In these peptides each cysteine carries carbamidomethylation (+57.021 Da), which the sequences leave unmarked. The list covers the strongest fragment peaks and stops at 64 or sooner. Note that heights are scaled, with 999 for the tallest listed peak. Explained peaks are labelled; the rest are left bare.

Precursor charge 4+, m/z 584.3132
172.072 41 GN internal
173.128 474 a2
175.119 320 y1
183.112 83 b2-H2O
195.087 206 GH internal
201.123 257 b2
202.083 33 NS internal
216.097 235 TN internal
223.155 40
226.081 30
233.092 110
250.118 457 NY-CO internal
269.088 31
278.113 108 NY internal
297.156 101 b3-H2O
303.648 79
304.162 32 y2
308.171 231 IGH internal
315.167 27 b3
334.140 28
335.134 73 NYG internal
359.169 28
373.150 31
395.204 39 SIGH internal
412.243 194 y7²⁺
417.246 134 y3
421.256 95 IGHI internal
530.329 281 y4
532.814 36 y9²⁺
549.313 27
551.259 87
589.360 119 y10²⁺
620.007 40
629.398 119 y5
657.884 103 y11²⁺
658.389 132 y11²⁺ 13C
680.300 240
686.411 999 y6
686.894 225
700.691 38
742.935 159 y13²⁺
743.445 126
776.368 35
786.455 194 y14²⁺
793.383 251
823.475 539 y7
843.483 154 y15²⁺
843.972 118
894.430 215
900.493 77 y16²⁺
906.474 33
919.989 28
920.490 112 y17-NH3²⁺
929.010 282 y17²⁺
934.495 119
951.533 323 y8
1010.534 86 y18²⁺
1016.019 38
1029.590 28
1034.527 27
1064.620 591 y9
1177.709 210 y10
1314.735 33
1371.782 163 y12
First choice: VTNYGNNSIGHILQHGVILER, probability 0.99
Modified residues: none; Precursor error: -0.1 ppm; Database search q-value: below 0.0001; From protein: Fe-S cluster assembly protein SufD (sufD, A0AAX1K0Z8); Organism: Streptococcus mutans; Neutral mass: 2333.224 Da; Order not shown by the fragments: V1-T2
Looks chimeric with: AGFTLEFNDR [z=2] - y4 551.259, y5 680.300, y6 793.383, y7 894.430

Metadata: Sample organism: Streptococcus mutans serotype C. The protein sample was treated with trypsin for digestion. The instrument was Q Exactive HF.